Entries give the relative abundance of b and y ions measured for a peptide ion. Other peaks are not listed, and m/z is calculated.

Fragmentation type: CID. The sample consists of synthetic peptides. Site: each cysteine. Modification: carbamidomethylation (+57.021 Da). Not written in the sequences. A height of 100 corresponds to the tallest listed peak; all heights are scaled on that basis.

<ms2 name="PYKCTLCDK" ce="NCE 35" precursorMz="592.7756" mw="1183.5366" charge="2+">
<mz>261.123 262.140 268.131 275.128 382.194 389.218 422.170 462.209 462.717 519.723 535.254 544.249 549.249 636.302 650.297 763.381 796.333 923.411 924.428 1038.438 1087.491</mz>
<intensity>22 9 1 3 1 14 18 1 36 23 17 55 33 22 7 13 100 15 84 35 31</intensity>
<label>"b2" "y2" "y4++" "b4++" "b6++" "b3" "y3" "b7++" "y7++" "b8++" "y4" "y8++" "b4" "y5" "b5" "b6" "y6" "b7" "y7" "b8" "y8"</label>
</ms2>

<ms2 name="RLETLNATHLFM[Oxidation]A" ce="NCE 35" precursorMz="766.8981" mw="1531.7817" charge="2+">
<mz>237.090 270.192 364.208 368.178 384.159 399.235 450.251 497.243 500.283 517.260 518.780 567.784 575.322 613.367 632.306 634.302 648.857 722.374 727.410 735.349 798.447 806.387 899.495 920.429 1033.514 1036.553 1134.561 1149.637 1263.604 1296.706 1376.688 1443.741</mz>
<intensity>4 1 1 1 19 4 6 10 3 1 54 2 98 10 2 32 92 100 15 73 14 7 41 7 1 44 4 57 2 11 1 1</intensity>
<label>"y2" "b2" "b6++" "y6++" "y3" "b3" "b8++" "y4" "b4" "y9++" "b9++" "y10++" "b10++" "b5" "y11++" "y5" "b11++" "b12++" "b6" "y6" "b7" "y7" "b8" "y8" "y9" "b9" "y10" "b10" "y11" "b11" "y12" "b12"</label>
</ms2>

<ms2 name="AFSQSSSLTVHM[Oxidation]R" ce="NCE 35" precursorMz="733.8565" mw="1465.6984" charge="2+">
<mz>219.113 306.145 322.154 430.226 434.203 459.213 517.258 521.235 558.282 573.283 581.288 608.267 624.804 659.329 695.299 698.338 772.413 808.384 859.445 909.431 946.477 1008.500 1033.510 1145.559 1161.568 1248.600 1292.594</mz>
<intensity>5 6 20 2 5 97 36 14 45 12 12 6 100 94 16 46 51 7 53 9 67 8 75 40 8 16 12</intensity>
<label>"b2" "b3" "y2" "y7++" "b4" "y3" "y9++" "b5" "y4" "b11++" "y10++" "b6" "y11++" "y5" "b7" "y12++" "y6" "b8" "y7" "b9" "y8" "b10" "y9" "b11" "y10" "y11" "b12"</label>
</ms2>

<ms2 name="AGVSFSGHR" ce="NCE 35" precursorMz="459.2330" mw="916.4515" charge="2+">
<mz>129.066 175.119 228.134 302.154 312.178 315.166 345.670 369.199 372.177 395.204 423.714 456.231 462.235 549.267 603.300 606.288 690.332 743.347 789.400 846.422</mz>
<intensity>1 19 11 4 9 14 60 28 2 47 44 1 1 4 75 3 100 12 6 1</intensity>
<label>"b2" "y1" "b3" "y5++" "y2" "b4" "y6++" "y3" "b8++" "y7++" "y8++" "y4" "b5" "b6" "y5" "b7" "y6" "b8" "y7" "y8"</label>
</ms2>

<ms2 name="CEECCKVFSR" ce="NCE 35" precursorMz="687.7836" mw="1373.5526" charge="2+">
<mz>262.151 290.081 398.710 409.219 419.123 478.726 483.678 508.288 543.247 557.212 607.768 636.383 739.184 796.413 867.279 956.444 966.348 1085.487 1113.416 1200.448 1214.529</mz>
<intensity>39 18 14 100 28 19 3 65 33 5 14 34 8 26 8 62 45 46 12 18 4</intensity>
<label>"y2" "b2" "y6++" "y3" "b3" "y7++" "b7++" "y4" "y8++" "b8++" "y9++" "y5" "b5" "y6" "b6" "y7" "b7" "y8" "b8" "b9" "y9"</label>
</ms2>

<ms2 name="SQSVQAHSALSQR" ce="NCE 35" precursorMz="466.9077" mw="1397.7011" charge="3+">
<mz>152.092 175.119 195.608 216.098 252.150 303.130 303.178 331.185 369.680 390.210 399.714 402.198 413.196 435.233 448.715 499.262 503.294 505.257 530.257 548.773 548.797 574.331 592.313 601.294 656.342 661.363 738.353 798.422 869.459 896.422 997.517 1009.506</mz>
<intensity>1 1 1 18 1 3 3 1 1 3 2 1 1 5 4 7 3 1 1 19 19 2 100 1 1 3 1 1 1 1 1 1</intensity>
<label>"y2++" "y1" "y3++" "b2" "y4++" "b3" "y2" "y6++" "b7++" "y3" "y7++" "b4" "b8++" "y8++" "b9++" "y9++" "y4" "b10++" "b5" "b11++" "y10++" "y5" "y11++" "b6" "y12++" "y6" "b7" "y7" "y8" "b9" "y9" "b10"</label>
</ms2>

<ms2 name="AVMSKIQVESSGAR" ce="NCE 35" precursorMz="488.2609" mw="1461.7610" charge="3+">
<mz>152.092 171.113 175.119 239.124 246.156 259.144 302.153 303.178 353.180 379.715 389.185 390.210 417.209 429.249 473.751 477.242 493.771 517.280 537.287 537.799 580.803 581.315 606.284 609.313 630.364 644.832 646.835 696.369 705.353 758.423 833.411 857.491 946.495 1073.566</mz>
<intensity>1 6 1 1 1 1 1 3 1 1 2 2 1 2 3 9 1 1 2 2 1 15 3 1 1 1 100 1 1 1 1 1 1 1</intensity>
<label>"y3++" "b2" "y1" "y5++" "y2" "b5++" "b3" "y3" "y7++" "b7++" "b4" "y4" "y8++" "b8++" "y9++" "y5" "b9++" "b5" "b10++" "y10++" "b11++" "y11++" "y6" "b12++" "b6" "b13++" "y12++" "y13++" "y7" "b7" "y8" "b8" "y9" "b10"</label>
</ms2>

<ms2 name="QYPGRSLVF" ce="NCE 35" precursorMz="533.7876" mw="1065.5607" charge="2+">
<mz>166.086 265.155 292.129 311.190 345.172 378.239 388.227 451.248 465.271 469.758 602.305 621.372 678.393 689.337 775.446 802.421 901.489</mz>
<intensity>28 26 39 1 1 3 82 82 5 4 1 1 3 1 100 7 16</intensity>
<label>"y1" "y2" "b2" "y5++" "b6++" "y3" "y7++" "b8++" "y4" "y8++" "b5" "y5" "y6" "b6" "y7" "b7" "b8"</label>
</ms2>